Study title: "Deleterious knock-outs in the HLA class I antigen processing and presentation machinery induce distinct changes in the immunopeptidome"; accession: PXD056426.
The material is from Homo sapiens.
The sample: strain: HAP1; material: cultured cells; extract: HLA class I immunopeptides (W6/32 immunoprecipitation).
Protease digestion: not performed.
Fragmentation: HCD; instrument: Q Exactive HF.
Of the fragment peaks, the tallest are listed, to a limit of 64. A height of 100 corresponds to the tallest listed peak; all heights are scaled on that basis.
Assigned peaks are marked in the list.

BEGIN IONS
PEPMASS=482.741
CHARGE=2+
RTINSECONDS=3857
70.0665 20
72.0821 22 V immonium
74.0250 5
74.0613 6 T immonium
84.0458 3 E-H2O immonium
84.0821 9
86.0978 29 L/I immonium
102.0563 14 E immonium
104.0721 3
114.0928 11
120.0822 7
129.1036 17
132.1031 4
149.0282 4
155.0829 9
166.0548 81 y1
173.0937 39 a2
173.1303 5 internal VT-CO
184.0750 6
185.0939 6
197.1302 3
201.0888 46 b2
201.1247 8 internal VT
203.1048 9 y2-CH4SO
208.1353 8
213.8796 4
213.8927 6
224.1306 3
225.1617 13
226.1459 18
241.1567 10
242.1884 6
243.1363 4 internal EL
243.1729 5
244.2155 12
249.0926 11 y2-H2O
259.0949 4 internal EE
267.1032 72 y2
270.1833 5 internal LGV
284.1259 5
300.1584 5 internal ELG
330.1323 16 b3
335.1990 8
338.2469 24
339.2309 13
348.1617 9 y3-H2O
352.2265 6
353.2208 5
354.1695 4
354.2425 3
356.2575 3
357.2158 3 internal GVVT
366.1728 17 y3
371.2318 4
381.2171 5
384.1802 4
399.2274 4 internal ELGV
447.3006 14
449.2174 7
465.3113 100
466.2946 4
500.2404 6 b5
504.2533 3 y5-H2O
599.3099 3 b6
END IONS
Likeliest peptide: AEELGVVTM[Oxidation] (99%)
Elemental formula: C40H69N9O16S | Calculated monoisotopic mass: 963.4583 Da | Explained intensity: 52% | Bonds covered: 6 of 8 | Neutral mass: 963.467 Da